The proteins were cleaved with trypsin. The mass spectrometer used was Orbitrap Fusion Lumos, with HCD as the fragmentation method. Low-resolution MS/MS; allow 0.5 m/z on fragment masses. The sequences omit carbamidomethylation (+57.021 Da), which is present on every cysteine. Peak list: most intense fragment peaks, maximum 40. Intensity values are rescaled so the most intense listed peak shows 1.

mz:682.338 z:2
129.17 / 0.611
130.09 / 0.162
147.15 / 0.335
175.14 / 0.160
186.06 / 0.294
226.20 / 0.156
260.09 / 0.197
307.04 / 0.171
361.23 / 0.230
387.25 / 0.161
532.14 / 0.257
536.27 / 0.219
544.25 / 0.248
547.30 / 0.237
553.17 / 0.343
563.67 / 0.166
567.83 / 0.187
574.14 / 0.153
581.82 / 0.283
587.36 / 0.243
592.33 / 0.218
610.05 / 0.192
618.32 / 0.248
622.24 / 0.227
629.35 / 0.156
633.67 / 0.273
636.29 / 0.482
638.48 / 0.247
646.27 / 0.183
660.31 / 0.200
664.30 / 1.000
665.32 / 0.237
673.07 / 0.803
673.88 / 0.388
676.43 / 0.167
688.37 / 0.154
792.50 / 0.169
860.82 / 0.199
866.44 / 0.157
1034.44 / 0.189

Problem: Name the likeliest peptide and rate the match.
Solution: SGGKGGEDESVTLK
Estimated confidence: 0.99

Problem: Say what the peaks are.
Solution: 129.17 -> y1-H2O, 147.15 -> y1, 260.09 -> y2, 361.23 -> y3, 387.25 -> b5, 547.30 -> y5, 553.17 -> b12(2+), 581.82 -> y11(2+), 660.31 -> a8, 673.07 -> parent-H2O(2+), 676.43 -> y6, 688.37 -> b8, 1034.44 -> y10